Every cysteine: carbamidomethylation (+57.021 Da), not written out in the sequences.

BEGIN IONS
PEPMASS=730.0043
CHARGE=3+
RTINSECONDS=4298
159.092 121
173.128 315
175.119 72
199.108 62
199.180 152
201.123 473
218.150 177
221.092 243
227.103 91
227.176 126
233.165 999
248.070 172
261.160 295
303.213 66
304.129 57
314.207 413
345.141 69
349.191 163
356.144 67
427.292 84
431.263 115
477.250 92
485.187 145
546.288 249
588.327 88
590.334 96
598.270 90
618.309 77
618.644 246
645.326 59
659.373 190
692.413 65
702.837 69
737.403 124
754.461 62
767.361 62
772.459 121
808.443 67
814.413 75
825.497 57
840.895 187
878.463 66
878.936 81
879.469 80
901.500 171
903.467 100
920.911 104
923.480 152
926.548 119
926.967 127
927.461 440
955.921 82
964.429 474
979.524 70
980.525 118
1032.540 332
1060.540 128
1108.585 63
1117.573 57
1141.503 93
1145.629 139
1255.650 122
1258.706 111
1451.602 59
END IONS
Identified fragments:
| m/z | ion |
|---|---|
| 218.150 | y(2)+ +AK |
| 349.191 | y(3)+ +M |
| 477.250 | y(4)+ +Q |
| 590.334 | y(5)+ +L |
| 737.403 | y(6)+ +F |
| 923.480 | y(7)+ +W |
| 1060.540 | y(8)+ +H |
| 645.326 | y(10)++ +TQ |
| 702.837 | y(11)++ +D |
| 767.361 | y(12)++ +E |
| 840.895 | y(13)++ +F |
| 920.911 | y(14)++ +C |
| 964.429 | y(15)++ +S |
| 261.160 | b(2)+ +FL |
| 1451.602 | b(11)+ |
| 201.123 | y(2)-NH3+ |
| 955.921 | y(15)-NH3++ |
| 233.165 | a(2)+ |
| 345.141 | internal-DTQ |
| 159.092 | Imm-W |
Suggested sequence: FLSCFEDTQHWFLQMAK, 99%
Elemental formula: C101H142N24O27S2
Explained intensity: 40%
Bonds covered: 13 of 16
From protein: Glutaminyl-peptide cyclotransferase (PSYICH_LOCUS7866, A0A9P0GEV3)
Observed mass: 2186.991 Da
Stretches of unproven order: F1-L2, T8-Q9, A16-K17

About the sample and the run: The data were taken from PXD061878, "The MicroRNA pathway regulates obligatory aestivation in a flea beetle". Sample: Psylliodes chrysocephalus. Recorded for this sample: material: whole body, adult females (pool of 4). Digestion protease: trypsin. Run on Q Exactive, fragmented with HCD.